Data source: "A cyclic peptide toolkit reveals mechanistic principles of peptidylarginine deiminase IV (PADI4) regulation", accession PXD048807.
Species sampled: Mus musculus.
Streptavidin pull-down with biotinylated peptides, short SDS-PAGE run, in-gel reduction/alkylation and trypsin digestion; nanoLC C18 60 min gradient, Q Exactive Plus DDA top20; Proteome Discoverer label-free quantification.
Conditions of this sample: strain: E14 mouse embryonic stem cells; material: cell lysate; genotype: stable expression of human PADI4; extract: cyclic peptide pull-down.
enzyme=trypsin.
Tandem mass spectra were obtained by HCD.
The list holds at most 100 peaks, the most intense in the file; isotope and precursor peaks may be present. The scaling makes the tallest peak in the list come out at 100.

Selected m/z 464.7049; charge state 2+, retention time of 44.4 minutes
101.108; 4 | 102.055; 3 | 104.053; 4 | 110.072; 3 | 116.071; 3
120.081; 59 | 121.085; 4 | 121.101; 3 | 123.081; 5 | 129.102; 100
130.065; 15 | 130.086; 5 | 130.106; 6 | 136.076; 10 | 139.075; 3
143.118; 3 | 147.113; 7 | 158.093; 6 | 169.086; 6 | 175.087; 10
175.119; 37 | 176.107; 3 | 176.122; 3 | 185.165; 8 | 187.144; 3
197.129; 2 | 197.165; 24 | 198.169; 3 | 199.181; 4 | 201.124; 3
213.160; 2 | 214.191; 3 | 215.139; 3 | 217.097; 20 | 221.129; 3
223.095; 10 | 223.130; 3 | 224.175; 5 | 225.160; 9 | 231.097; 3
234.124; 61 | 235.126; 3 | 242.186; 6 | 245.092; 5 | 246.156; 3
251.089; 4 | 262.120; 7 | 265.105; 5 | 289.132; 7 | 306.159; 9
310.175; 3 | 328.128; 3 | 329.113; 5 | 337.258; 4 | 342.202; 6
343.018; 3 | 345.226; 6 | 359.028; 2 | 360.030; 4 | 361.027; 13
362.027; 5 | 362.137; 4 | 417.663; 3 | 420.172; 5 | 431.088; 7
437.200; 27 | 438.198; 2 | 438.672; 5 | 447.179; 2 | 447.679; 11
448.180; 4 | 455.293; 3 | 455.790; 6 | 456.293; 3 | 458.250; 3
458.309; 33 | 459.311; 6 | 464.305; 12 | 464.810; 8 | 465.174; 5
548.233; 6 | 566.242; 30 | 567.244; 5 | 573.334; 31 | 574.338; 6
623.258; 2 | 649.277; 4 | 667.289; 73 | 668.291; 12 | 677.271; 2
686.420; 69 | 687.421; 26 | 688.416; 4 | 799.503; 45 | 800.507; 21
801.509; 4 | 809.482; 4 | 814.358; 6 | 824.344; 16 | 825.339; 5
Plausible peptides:
#1 NFTEMMR | 99%
PTMs: none
Chemical formula: C38H61N11O12S2
Monoisotopic mass: 927.3943 Da
Intensity explained: 35%
Species: Mus musculus
Order taken from the database: none
Ion assignments: Imm-E 102.055 | Imm-M 104.053 | Imm-F 120.081 | Imm-F iso1 121.085 | y1-NH3 158.093 | y1 175.119 | y1 iso1 176.122 | a2 234.124 | a2 iso1 235.126 | b2-NH3 245.092 | b2 262.120 | y2-NH3 289.132 | y2 306.159 | internal TEM 362.137 | y3-NH3 420.172 | y3 437.200 | y4-H2O 548.233 | y4 566.242 | y4 iso1 567.244 | y5-H2O 649.277 | y5 667.289 | y5 iso1 668.291 | y6 814.358